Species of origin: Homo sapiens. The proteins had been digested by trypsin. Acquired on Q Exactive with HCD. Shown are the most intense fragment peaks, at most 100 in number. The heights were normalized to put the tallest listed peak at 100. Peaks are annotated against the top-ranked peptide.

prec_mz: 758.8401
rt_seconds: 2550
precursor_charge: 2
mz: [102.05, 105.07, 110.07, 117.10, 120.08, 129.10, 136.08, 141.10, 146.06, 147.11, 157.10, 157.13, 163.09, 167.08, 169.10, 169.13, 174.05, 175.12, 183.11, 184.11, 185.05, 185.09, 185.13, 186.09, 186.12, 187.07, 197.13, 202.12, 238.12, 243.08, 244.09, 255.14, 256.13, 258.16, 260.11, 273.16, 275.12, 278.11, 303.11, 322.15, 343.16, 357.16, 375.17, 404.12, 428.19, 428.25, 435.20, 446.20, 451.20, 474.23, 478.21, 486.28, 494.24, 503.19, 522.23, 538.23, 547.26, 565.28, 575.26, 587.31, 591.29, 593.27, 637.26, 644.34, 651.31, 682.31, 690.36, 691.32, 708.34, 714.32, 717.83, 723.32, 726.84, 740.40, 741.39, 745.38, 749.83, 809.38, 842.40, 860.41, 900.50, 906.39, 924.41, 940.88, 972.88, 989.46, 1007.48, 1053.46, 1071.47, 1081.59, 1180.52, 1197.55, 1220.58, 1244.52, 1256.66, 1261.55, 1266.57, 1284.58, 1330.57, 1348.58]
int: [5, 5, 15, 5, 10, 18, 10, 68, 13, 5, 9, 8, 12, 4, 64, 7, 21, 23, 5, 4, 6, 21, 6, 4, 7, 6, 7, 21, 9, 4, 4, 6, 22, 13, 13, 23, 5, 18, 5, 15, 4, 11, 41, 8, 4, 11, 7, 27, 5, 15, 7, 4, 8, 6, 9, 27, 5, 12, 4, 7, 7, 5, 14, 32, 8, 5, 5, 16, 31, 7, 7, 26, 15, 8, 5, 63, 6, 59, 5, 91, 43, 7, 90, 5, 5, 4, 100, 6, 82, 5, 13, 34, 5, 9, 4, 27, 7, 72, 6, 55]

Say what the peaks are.
ion	m/z
y1	175.12
y2	322.15
y3	451.20
y4	538.23
y5	651.31
y6	708.34
y7	809.38
y8	924.41
y9	1071.47
y10	1261.55
y11	1348.58
y12(2+)	723.32
b2	169.10
b3	256.13
b4	446.20
b5	593.27
y2-CH4SO	258.16
y4-CH4SO	474.23
y5-CH4SO	587.31
y6-CH4SO	644.34
y7-CH4SO	745.38
y8-CH4SO	860.41
y8-H2O	906.39
y9-CH4SO	1007.48
y9-H2O	1053.46
y10-CH4SO	1197.55
y10-NH3	1244.52
y11-CH4SO	1284.58
y11-H2O	1330.57
y12-CH4SO(2+)	691.32
y12-H2O(2+)	714.32
b3-H2O	238.12
b4-H2O	428.19
b5-H2O	575.26
a2	141.10
a5	565.28
parent-CH4SO(2+)	726.84
parent-H2O(2+)	749.83
int. PS-CO	157.10
int. PS-H2O	167.08
int. PS	185.09
int. SW[+3.9949]	278.11
int. PSW[+3.9949]-H2O	357.16
int. PSW[+3.9949]	375.17
int. PSW[+3.9949]F	522.23
int. PSW[+3.9949]FD	637.26
imm(E)	102.05
imm(F)	120.08

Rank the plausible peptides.
APSW[+3.9949]FDTGLSEM[+15.9949]R - highly likely

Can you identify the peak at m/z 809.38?
Identity of m/z 809.38: y7 - the last 7 residues (TGLSEMR), charge 1+.

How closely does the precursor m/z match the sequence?
m/z calculated: 758.8405. Resulting error: -0.5 ppm.

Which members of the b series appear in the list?
b2, b3, b4 and b5.

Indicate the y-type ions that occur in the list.
y1, y2, y3, y4, y5, y6, y7, y8, y9, y10, y11 and y12.